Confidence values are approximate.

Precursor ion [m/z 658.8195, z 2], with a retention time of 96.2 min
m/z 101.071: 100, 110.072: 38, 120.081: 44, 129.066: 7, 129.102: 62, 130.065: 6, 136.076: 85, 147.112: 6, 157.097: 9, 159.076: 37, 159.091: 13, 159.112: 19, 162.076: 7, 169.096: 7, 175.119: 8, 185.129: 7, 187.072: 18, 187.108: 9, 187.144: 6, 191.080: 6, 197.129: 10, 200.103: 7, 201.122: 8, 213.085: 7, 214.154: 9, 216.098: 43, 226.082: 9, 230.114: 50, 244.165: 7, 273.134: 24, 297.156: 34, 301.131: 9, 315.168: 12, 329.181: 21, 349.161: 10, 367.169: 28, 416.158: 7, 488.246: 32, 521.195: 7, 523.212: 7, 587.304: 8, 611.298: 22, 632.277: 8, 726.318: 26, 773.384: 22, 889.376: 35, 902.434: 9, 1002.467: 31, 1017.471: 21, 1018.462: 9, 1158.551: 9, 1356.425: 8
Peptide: VSQLYDMIHPN
Estimated confidence: 0.99
PTMs: none | Chemical formula: C58H89N15O18S | Calculated monoisotopic mass: 1315.6231 Da | Intensity explained: 51% | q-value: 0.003 | Observed mass: 1315.624 Da | Peptide ends: one end was not made by the enzyme
Explained peaks: {"imm(Q)": 101.071, "imm(H)": 110.072, "imm(Y)": 136.076, "a(2)": 159.112, "b(2)-H2O": 169.096, "b(2)": 187.108, "y(2)-NH3": 213.085, "y(2)": 230.114, "b(3)-H2O": 297.156, "b(3)": 315.168, "int SQL": 329.181, "y(3)-H2O": 349.161, "y(3)": 367.169, "y(5)": 611.298, "y(6)": 726.318, "y(7)": 889.376, "y(8)": 1002.467}

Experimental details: Digestion enzyme: trypsin. Measured on Q Exactive HF (HCD).